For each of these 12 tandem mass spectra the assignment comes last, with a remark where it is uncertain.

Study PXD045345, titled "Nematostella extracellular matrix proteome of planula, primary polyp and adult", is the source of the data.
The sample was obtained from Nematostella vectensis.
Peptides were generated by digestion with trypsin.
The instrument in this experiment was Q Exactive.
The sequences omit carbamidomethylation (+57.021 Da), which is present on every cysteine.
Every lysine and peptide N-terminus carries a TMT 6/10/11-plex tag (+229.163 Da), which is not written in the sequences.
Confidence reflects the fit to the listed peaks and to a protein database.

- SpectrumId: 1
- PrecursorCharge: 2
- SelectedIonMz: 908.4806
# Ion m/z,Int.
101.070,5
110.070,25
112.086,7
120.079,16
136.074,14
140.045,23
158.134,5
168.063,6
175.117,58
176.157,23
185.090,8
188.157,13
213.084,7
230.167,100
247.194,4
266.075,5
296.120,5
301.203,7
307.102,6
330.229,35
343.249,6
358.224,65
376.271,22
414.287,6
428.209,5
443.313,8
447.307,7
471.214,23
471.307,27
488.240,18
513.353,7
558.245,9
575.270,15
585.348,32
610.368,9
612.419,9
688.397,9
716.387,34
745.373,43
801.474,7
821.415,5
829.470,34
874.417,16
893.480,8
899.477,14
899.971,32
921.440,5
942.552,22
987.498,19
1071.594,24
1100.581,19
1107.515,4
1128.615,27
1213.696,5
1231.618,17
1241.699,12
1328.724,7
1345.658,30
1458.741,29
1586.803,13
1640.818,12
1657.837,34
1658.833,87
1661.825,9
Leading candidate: no peptide assigned

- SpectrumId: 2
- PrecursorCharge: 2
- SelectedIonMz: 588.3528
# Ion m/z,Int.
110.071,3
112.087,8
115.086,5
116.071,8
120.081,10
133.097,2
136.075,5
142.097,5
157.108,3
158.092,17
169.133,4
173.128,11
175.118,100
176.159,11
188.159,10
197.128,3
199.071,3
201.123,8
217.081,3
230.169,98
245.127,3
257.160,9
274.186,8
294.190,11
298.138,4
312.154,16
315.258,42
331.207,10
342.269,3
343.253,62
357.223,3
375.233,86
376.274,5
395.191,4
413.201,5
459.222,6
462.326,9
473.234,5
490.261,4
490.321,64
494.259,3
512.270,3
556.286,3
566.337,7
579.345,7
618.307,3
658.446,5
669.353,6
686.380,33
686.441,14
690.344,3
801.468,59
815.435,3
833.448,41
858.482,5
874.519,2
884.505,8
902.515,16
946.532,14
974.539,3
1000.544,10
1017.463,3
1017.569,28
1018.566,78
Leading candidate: IFPVDTVR
Assignment confidence: 95%
Explained peaks: 112.087 Imm-R-NH3, 120.081 Imm-F, 157.108 y1-H2O, 158.092 y1-NH3, 169.133 internal PV-CO, 173.128 internal TV-CO, 175.118 y1, 197.128 internal PV, 199.071 internal DT-H2O, 201.123 internal TV, 217.081 internal DT, 230.169 whole tag, 245.127 internal FP, 257.160 y2-NH3, 274.186 y2, 312.154 internal PVD, 315.258 a1, 343.253 b1, 357.223 y3-H2O, 375.233 y3, 413.201 internal PVDT, 459.222 internal FPVD, 462.326 a2, 473.234 y4-NH3, 490.261 y4, 490.321 b2, 512.270 internal PVDTV, 579.345 precursor-H2O²⁺, 658.446 a4, 669.353 y6-NH3, 686.380 y6, 686.441 b4, 801.468 b5, 815.435 y7-H2O, 833.448 y7, 874.519 a6, 884.505 b6-H2O, 902.515 b6

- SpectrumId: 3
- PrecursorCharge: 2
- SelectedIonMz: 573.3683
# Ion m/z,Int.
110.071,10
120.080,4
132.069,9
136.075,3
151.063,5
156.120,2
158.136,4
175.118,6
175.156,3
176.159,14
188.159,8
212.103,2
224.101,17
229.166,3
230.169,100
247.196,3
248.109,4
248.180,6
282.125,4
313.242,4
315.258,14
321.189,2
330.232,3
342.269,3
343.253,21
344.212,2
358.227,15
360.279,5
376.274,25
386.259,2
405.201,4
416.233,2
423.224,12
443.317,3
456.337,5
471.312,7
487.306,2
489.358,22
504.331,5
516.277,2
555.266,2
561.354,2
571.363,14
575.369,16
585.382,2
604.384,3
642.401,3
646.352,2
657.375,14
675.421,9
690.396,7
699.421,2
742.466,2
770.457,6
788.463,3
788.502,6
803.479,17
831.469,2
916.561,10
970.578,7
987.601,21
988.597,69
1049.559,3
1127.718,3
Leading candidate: LLEGGAK
Assignment confidence: 85%
Alternative assignments: something else (confidence 15%)
Explained peaks: 230.169 whole tag, 315.258 a1, 343.253 b1, 376.274 y1, 456.337 b2, 487.306 y3-NH3, 504.331 y3, 561.354 y4, 585.382 b3, 642.401 b4, 690.396 y5, 699.421 b5, 742.466 a6, 770.457 b6, 803.479 y6

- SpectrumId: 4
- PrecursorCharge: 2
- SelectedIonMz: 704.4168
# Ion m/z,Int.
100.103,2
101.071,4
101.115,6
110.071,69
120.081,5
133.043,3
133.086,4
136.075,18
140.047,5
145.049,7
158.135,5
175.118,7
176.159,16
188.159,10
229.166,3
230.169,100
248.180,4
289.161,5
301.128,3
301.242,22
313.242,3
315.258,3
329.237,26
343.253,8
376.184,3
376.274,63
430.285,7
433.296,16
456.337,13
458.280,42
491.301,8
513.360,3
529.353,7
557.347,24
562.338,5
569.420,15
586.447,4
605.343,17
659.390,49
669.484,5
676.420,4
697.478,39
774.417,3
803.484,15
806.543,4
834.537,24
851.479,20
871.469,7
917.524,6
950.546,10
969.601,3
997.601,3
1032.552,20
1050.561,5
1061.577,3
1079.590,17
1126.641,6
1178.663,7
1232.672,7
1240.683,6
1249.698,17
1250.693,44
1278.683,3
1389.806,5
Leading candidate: VEVFVNDK
Assignment confidence: 85%
Alternative assignments: something else (confidence 15%)
Explained peaks: 120.081 Imm-F, 230.169 whole tag, 301.242 a1, 329.237 b1, 376.184 internal EVF, 376.274 y1, 430.285 a2, 458.280 b2, 491.301 y2, 529.353 a3, 557.347 b3, 605.343 y3, 803.484 b5, 851.479 y5, 917.524 b6, 950.546 y6, 1032.552 b7, 1061.577 y7-H2O, 1079.590 y7

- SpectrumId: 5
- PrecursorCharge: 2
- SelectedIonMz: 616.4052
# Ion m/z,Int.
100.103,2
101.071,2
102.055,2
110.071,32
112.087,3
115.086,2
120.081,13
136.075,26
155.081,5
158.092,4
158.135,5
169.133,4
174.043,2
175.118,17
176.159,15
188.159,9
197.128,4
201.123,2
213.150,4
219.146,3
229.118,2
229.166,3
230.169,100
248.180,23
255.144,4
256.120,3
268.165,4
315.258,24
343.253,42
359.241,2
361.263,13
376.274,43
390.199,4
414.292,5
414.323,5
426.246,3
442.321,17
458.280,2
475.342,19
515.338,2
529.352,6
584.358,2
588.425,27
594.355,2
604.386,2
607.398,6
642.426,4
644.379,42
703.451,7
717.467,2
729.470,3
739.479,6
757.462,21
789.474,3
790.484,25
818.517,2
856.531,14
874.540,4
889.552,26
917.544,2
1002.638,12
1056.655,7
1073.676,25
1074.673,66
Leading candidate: LVSDIVK
Assignment confidence: 90%
Explained peaks: 201.123 internal DI-CO, 229.118 internal DI, 230.169 whole tag, 315.258 a1, 343.253 b1, 376.274 y1, 414.323 a2, 442.321 b2, 475.342 y2, 529.352 b3, 588.425 y3, 607.398 precursor-H2O²⁺, 644.379 b4, 703.451 y4, 729.470 a5, 757.462 b5, 790.484 y5, 856.531 b6, 889.552 y6

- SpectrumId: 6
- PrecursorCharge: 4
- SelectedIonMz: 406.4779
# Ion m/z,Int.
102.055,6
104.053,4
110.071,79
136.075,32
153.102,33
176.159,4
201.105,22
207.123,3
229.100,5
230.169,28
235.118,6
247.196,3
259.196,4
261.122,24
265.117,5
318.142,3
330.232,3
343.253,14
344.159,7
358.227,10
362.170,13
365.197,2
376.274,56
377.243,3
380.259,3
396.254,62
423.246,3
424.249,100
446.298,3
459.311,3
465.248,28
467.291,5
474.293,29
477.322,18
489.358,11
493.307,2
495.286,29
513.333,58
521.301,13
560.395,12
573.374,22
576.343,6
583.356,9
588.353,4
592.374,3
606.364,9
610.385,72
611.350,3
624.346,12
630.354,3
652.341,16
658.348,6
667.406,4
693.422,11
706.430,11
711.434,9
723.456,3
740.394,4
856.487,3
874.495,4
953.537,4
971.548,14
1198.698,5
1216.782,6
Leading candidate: GHPMPYTPHK
Assignment confidence: 99%
Explained peaks: 104.053 Imm-M, 110.071 Imm-H, 136.075 Imm-Y, 201.105 internal PM-CO, 207.123 internal HP-CO, 229.100 internal PM, 230.169 whole tag, 235.118 internal HP, 259.196 a1, 261.122 internal PY, 265.117 internal YT, 344.159 internal PYT-H2O, 362.170 internal PYT, 376.274 y1, 396.254 a2, 424.249 b2, 493.307 a3, 513.333 y2, 521.301 b3, 592.374 y3-H2O, 610.385 y3, 624.346 a4, 652.341 b4, 693.422 y4-H2O, 711.434 y4, 856.487 y5-H2O, 874.495 y5, 953.537 y6-H2O, 971.548 y6

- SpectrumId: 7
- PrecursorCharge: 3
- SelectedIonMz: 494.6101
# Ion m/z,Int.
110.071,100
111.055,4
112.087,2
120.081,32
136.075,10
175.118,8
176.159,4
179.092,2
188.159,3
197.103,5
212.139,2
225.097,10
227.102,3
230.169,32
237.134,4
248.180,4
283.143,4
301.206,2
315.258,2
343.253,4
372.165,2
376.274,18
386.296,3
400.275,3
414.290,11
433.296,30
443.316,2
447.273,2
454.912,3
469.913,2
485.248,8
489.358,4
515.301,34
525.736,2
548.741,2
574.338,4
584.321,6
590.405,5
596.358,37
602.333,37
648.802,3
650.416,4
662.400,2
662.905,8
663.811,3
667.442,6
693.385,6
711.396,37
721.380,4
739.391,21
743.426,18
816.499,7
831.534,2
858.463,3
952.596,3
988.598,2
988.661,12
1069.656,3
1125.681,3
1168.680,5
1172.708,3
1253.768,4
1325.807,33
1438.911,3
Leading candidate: unassigned

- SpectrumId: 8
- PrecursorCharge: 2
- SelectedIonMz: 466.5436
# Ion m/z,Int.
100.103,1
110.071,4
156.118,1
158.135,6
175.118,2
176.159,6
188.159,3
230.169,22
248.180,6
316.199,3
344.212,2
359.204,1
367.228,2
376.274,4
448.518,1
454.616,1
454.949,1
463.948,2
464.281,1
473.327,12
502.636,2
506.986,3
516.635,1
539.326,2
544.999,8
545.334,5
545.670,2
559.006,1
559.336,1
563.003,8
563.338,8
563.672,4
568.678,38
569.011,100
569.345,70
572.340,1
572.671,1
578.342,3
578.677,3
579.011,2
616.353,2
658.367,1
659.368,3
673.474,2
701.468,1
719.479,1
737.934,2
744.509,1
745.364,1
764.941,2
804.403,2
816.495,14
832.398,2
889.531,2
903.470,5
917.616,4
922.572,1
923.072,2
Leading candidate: no reliable match

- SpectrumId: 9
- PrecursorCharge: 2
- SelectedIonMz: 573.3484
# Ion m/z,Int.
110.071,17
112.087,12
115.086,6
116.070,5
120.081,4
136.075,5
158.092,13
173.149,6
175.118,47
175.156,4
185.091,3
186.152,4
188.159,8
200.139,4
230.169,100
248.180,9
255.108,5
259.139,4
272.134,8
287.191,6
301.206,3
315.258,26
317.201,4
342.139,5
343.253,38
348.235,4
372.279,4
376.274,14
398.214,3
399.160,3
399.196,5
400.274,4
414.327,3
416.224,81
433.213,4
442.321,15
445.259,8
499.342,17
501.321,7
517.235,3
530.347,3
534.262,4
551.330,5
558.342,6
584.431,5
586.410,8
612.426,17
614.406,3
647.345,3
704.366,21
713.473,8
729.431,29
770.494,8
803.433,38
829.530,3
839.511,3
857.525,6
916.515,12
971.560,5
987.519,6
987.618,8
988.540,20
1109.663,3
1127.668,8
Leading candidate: not identified

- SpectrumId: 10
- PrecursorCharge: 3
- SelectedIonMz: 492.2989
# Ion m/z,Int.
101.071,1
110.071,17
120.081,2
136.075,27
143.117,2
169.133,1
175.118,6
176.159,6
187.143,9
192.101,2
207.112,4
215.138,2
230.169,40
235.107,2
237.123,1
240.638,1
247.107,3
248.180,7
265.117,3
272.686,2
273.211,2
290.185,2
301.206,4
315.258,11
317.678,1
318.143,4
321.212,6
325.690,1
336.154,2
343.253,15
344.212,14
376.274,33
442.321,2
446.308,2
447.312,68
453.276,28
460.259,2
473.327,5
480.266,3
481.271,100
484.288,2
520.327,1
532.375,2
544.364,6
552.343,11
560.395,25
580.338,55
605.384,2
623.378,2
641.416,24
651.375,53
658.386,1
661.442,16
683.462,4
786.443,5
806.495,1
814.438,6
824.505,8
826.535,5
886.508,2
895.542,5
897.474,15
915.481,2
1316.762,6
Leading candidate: NHVAYTIAK
Assignment confidence: 99%
Explained peaks: 110.071 Imm-H, 136.075 Imm-Y, 187.143 internal TI-CO, 207.112 internal AY-CO, 215.138 internal TI, 230.169 whole tag, 235.107 internal AY, 237.123 internal YT-CO, 247.107 internal YT-H2O, 265.117 internal YT, 317.678 b4-NH3²⁺, 318.143 internal AYT-H2O, 336.154 internal AYT, 344.212 b1, 376.274 y1, 447.312 y2, 453.276 a2, 481.271 b2, 552.343 a3, 560.395 y3, 580.338 b3, 623.378 a4, 651.375 b4, 661.442 y4, 786.443 a5, 806.495 y5-H2O, 814.438 b5, 824.505 y5, 895.542 y6, 897.474 b6-H2O, 915.481 b6

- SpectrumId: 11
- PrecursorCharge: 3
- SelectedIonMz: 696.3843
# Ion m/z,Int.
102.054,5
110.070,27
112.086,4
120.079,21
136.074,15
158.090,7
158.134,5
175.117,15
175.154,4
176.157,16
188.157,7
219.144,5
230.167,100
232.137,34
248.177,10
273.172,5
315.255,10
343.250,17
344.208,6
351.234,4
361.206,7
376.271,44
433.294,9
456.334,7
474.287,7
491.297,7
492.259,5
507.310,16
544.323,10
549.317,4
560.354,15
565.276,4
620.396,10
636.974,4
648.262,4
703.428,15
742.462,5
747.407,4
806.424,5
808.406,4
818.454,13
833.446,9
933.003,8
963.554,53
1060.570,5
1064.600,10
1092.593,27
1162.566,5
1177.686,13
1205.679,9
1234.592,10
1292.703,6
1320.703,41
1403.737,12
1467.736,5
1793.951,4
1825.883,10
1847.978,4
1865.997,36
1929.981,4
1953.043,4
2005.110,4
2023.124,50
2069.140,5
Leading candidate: NKFDEIDM[Oxidation]LMK
Assignment confidence: 98%
Explained peaks: 102.054 Imm-E, 120.079 Imm-F, 230.167 whole tag, 344.208 b1, 351.234 b2²⁺, 376.271 y1, 507.310 y2, 620.396 y3, 703.428 y4-CH4SO, 818.454 y5-CH4SO, 963.554 b4, 1060.570 y7-CH4SO, 1064.600 a5, 1092.593 b5, 1177.686 a6, 1205.679 b6, 1292.703 a7, 1320.703 b7, 1403.737 b8-CH4SO, 1467.736 b8

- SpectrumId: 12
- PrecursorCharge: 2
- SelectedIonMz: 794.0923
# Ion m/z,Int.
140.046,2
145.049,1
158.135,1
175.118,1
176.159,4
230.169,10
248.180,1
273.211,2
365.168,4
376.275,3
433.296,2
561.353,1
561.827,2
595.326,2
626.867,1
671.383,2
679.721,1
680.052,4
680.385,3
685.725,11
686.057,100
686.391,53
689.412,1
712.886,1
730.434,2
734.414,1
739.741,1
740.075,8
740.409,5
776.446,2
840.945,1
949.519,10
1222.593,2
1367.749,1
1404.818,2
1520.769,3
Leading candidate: none found